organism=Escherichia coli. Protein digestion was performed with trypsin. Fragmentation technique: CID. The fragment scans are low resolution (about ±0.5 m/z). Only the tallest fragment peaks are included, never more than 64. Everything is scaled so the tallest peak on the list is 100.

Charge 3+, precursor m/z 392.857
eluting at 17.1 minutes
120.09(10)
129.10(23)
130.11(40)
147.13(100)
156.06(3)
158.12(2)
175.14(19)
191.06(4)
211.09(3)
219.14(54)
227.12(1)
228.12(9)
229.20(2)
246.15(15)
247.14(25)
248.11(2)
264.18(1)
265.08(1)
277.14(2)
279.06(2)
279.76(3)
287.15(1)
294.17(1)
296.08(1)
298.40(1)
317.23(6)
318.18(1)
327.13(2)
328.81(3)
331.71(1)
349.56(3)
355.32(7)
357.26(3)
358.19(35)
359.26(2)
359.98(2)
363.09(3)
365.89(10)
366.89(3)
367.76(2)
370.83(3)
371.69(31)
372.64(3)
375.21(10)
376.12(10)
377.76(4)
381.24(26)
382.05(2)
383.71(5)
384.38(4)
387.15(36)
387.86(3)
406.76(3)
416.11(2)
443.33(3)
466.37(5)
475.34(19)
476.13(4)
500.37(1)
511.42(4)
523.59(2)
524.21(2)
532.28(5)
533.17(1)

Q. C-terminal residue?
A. Histidine (H)

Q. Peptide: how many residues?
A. A total of 10 residues.

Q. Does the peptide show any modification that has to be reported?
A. Yes, it bears oxidation on M9.

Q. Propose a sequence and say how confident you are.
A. LNHSATHLM(ox)H (high, 99%)

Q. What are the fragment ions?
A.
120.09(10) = unknown
129.10(23) = unknown
130.11(40) = unknown
147.13(100) = unknown
156.06(3) = y1
158.12(2) = unknown
175.14(19) = unknown
191.06(4) = unknown
211.09(3) = unknown
219.14(54) = y5+++
227.12(1) = unknown
228.12(9) = b2
229.20(2) = unknown
246.15(15) = unknown
247.14(25) = unknown
248.11(2) = unknown
264.18(1) = unknown
265.08(1) = unknown
277.14(2) = unknown
279.06(2) = unknown
279.76(3) = unknown
287.15(1) = unknown
294.17(1) = unknown
296.08(1) = unknown
298.40(1) = unknown
317.23(6) = unknown
318.18(1) = unknown
327.13(2) = unknown
328.81(3) = unknown
331.71(1) = unknown
349.56(3) = unknown
355.32(7) = unknown
357.26(3) = unknown
358.19(35) = unknown
359.26(2) = unknown
359.98(2) = unknown
363.09(3) = unknown
365.89(10) = unknown
366.89(3) = unknown
367.76(2) = unknown
370.83(3) = unknown
371.69(31) = unknown
372.64(3) = unknown
375.21(10) = unknown
376.12(10) = unknown
377.76(4) = unknown
381.24(26) = b7++
382.05(2) = unknown
383.71(5) = unknown
384.38(4) = unknown
387.15(36) = prec-H2O+++
387.86(3) = unknown
406.76(3) = y7++
416.11(2) = unknown
443.33(3) = unknown
466.37(5) = unknown
475.34(19) = y8++
476.13(4) = unknown
500.37(1) = unknown
511.42(4) = unknown
523.59(2) = unknown
524.21(2) = unknown
532.28(5) = y9++
533.17(1) = unknown

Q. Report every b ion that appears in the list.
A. b2 and b7.

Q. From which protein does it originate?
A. Alanine--tRNA ligase (alaS, Q8X3W8), residues 562 to 571.

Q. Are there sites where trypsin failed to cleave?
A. No missed sites.

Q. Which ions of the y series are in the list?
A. y1, y5, y7, y8 and y9.